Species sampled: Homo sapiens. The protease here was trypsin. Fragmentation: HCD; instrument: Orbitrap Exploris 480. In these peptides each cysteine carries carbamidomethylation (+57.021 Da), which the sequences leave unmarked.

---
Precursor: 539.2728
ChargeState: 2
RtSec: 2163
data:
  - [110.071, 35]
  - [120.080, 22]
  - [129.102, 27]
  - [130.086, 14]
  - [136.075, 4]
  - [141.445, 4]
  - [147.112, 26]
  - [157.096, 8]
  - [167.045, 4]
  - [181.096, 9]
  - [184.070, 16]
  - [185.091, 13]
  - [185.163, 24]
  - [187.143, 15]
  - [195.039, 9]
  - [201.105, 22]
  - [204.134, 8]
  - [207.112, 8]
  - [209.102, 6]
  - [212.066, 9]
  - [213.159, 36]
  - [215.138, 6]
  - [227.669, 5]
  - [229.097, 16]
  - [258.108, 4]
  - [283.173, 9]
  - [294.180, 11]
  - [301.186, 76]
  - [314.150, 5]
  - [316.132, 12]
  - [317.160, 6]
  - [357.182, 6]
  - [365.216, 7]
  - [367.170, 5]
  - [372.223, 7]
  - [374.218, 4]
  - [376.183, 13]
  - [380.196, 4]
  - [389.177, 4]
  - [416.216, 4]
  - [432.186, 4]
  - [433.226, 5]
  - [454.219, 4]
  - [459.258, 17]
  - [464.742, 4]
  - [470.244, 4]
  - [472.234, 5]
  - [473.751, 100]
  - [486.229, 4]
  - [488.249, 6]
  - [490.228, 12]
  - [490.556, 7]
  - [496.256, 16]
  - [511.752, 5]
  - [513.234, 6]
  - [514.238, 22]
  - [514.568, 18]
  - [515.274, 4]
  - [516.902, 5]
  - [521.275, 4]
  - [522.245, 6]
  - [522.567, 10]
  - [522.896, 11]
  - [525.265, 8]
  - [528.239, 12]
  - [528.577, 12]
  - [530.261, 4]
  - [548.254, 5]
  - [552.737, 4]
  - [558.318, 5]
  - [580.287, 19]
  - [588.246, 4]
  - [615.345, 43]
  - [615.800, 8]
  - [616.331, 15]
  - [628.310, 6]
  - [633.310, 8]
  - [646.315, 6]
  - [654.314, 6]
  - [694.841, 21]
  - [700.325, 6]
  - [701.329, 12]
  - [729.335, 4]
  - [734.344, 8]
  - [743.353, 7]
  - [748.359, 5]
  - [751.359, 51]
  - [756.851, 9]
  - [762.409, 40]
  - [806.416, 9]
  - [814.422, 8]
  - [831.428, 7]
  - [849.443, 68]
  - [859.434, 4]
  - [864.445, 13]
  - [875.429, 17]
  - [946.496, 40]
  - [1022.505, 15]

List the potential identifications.
MPSFGVSAPGK
P(correct): 99%

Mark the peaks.
* 147.11 = y1
* 204.13 = y2
* 301.19 = y3
* 372.22 = y4
* 459.26 = y5
* 558.32 = y6
* 615.35 = y7
* 762.41 = y8
* 849.44 = y9
* 946.50 = y10
* 473.75 = y10^2
* 229.10 = b2
* 316.13 = b3
* 129.10 = y1-18
* 130.09 = y1-17
* 283.17 = y3-18
* 831.43 = y9-18
* 416.22 = y9-18^2
* 464.74 = y10-18^2
* 201.11 = a2
* 530.26 = prec-18^2
* 157.10 = int. GV
* 185.09 = int. PS
* 488.25 = int. PSFGV
* 120.08 = immonium F